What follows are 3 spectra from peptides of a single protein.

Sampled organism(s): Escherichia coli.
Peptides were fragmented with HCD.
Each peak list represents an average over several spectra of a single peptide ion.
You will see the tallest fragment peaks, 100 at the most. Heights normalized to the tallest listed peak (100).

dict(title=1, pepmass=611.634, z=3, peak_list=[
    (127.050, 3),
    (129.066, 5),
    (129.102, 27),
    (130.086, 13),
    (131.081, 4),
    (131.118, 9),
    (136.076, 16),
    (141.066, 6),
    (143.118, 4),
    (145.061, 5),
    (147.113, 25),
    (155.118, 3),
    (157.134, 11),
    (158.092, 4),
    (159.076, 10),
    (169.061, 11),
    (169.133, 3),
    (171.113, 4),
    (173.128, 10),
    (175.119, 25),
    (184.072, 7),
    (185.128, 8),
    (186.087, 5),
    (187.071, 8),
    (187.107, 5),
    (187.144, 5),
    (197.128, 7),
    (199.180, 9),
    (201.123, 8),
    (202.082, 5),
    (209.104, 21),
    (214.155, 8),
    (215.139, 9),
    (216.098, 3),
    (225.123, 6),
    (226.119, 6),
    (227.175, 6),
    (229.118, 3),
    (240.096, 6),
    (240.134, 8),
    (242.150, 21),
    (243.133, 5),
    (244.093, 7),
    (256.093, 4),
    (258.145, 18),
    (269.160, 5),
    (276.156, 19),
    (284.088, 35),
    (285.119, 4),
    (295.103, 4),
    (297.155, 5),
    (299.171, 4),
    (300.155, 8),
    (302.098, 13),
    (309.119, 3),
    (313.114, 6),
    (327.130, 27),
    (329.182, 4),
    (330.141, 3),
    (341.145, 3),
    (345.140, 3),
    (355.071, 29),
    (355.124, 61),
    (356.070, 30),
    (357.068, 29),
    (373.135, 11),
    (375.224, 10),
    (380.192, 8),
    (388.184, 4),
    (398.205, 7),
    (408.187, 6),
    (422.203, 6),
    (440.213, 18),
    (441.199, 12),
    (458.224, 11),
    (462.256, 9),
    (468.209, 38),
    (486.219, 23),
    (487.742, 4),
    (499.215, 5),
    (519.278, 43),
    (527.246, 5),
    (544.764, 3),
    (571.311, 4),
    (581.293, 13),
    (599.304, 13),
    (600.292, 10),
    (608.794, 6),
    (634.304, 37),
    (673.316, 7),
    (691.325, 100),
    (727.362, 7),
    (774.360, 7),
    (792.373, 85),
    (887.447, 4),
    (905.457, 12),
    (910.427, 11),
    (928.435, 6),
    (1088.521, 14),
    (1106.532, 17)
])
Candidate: EGDALLQGGSLTGN(deam)GSVEK
P(correct): 99%
Peak assignments: 127.050 = int GS-H2O, 129.102 = y1-H2O, 130.086 = y1-NH3, 145.061 = int GS, 147.113 = y1, 157.134 = int AL-CO, 158.092 = int QG-CO, 159.076 = a2, 169.061 = b2-H2O, 173.128 = int SL-CO, 184.072 = int GGS-H2O, 185.128 = int AL, 186.087 = int QG, 187.071 = b2, 187.107 = int SV, 187.144 = int LT-CO, 197.128 = int LT-H2O, 199.180 = int LL-CO, 201.123 = int SL, 202.082 = int GGS, 214.155 = int LQ-CO, 215.139 = int LT, 227.175 = int LL, 229.118 = int VE, 242.150 = int LQ, 244.093 = int GDA, 258.145 = y2-H2O, 276.156 = y2, 284.088 = b3-H2O, 299.171 = int LQG, 300.155 = int DAL, 302.098 = b3, 330.141 = int QGGS, 345.140 = a4, 355.124 = b4-H2O, 373.135 = b4, 375.224 = y3, 458.224 = a5, 462.256 = y4, 468.209 = b5-H2O, 486.219 = b5, 487.742 = y10-H2O²⁺, 519.278 = y5, 544.764 = y12-H2O²⁺, 571.311 = a6, 581.293 = b6-H2O, 599.304 = b6, 608.794 = y13-H2O²⁺, 634.304 = y6, 673.316 = y7-H2O, 691.325 = y7, 727.362 = b7, 774.360 = y8-H2O, 792.373 = y8, 887.447 = y9-H2O, 905.457 = y9, 910.427 = b10-H2O, 928.435 = b10, 1088.521 = y12-H2O, 1106.532 = y12

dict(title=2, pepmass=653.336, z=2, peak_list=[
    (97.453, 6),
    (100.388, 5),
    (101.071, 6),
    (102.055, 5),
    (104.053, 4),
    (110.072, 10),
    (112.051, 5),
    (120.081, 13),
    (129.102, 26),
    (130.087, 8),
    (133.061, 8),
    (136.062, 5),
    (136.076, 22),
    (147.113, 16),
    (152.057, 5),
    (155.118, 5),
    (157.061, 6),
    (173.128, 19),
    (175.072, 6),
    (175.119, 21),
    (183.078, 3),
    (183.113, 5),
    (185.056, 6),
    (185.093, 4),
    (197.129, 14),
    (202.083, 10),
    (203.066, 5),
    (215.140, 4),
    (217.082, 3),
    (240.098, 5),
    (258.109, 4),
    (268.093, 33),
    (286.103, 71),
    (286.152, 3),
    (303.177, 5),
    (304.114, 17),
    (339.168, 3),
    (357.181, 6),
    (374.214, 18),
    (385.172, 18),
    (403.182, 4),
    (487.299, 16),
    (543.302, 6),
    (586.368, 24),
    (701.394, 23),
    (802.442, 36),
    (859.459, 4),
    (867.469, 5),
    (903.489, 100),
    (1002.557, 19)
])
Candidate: DSTVTTDVIAQR
P(correct): 99%
Peak assignments: 101.071 = imm Q, 175.072 = a2, 175.119 = y1, 185.056 = b2-H2O, 203.066 = b2, 217.082 = int TD, 286.103 = b3-H2O, 286.152 = y2-NH3, 303.177 = y2, 304.114 = b3, 374.214 = y3, 385.172 = b4-H2O, 403.182 = b4, 487.299 = y4, 543.302 = y10-H2O²⁺, 586.368 = y5, 701.394 = y6, 802.442 = y7, 903.489 = y8, 1002.557 = y9

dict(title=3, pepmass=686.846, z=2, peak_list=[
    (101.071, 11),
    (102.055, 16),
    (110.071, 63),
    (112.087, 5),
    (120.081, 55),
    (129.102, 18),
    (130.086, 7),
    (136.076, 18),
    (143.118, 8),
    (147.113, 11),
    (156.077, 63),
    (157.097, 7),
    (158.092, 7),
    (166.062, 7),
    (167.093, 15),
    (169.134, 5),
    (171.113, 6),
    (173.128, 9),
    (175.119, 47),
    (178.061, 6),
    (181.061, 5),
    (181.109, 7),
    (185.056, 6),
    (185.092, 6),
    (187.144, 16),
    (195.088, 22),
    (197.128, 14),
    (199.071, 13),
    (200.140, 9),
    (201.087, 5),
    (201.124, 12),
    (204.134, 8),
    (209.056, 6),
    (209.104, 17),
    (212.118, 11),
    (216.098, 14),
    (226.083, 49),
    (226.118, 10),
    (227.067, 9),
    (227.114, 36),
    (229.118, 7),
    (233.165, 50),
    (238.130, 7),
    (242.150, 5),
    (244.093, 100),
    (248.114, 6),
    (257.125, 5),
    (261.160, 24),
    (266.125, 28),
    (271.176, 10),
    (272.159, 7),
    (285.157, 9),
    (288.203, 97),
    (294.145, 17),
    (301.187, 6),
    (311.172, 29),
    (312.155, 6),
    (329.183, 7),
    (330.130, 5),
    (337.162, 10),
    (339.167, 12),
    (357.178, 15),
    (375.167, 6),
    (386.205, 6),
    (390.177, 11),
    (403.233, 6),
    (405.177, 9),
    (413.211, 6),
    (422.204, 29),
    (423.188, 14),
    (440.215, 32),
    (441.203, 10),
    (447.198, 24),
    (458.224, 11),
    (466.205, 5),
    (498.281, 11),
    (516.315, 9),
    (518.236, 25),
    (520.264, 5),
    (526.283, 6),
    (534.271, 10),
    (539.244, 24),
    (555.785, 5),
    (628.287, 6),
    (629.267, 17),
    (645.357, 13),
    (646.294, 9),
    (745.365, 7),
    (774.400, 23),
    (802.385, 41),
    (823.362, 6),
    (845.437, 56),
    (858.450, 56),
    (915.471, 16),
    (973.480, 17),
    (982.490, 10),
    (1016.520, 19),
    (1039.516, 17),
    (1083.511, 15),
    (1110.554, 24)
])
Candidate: ENITLGVQAGYAH
P(correct): 99%
Peak assignments: 101.071 = imm Q, 102.055 = a1, 110.071 = imm H, 136.076 = imm Y, 156.077 = y1, 209.104 = y2-H2O, 216.098 = a2, 226.083 = b2-H2O, 227.067 = b2-NH3, 227.114 = y2, 244.093 = b2, 257.125 = int QAG, 272.159 = int TLG, 285.157 = int GVQ, 329.183 = a3, 339.167 = b3-H2O, 357.178 = b3, 390.177 = y3, 440.215 = b4-H2O, 441.203 = b4-NH3, 447.198 = y4, 458.224 = b4, 518.236 = y5, 629.267 = y6-NH3, 646.294 = y6, 745.365 = y7, 802.385 = y8, 915.471 = y9, 1016.520 = y10

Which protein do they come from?
Antigen 43 (flu, P39180).

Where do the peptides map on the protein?
EGDALLQGGSLTGNGSVEK (476-494), DSTVTTDVIAQR (523-534), ENITLGVQAGYAH (1007-1019).

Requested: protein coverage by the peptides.
Together they cover 44 out of 1039 residues (4%).